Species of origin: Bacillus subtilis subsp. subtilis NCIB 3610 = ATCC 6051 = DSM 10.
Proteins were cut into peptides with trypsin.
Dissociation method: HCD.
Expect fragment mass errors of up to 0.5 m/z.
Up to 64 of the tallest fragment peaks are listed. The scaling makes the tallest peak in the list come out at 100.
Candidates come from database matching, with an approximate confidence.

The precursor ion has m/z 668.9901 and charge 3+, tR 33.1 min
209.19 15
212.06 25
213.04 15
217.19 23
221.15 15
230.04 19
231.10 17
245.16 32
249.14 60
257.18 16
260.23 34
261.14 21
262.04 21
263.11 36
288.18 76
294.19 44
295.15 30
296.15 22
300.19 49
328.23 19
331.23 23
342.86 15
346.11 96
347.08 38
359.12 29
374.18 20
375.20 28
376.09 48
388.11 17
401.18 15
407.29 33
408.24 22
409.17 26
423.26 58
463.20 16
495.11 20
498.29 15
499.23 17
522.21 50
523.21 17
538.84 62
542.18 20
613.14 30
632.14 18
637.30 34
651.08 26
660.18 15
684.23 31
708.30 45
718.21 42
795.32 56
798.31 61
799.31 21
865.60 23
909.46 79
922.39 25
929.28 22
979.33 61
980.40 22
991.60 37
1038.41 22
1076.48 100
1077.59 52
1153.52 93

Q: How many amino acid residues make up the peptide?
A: It contains 19 residues.

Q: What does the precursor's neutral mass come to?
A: 2003.948 Da, calculated as (m/z − 1.00728) × 3.

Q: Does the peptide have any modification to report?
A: Negative.

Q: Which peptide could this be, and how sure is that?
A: KQDAVAANMPGGFSNNDIR [almost certain, 99%]

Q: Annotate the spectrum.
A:
y_2: 288.18
y_6: 718.21
y_8: 922.39
y_9: 979.33
y_10: 1076.48
y_10++: 538.84
b_2: 257.18
b_7: 684.23
b_7++: 342.86
b_8: 798.31
b_9: 929.28
y_4-H2O: 499.23
b_5 or b_11++: 542.18
b_6 or y_5-H2O: 613.14
b_8 M+1: 799.31
y_9 M+1: 980.40
y_10 M+1: 1077.59

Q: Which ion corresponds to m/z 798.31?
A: m/z 798.31: b_8, the first 8 residues (KQDAVAAN), charge 1+.

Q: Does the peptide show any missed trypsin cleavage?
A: Count: 1. Location: after K1.

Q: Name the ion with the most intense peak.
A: m/z 1076.48 is y_10: the last 10 residues (PGGFSNNDIR), charge 1+.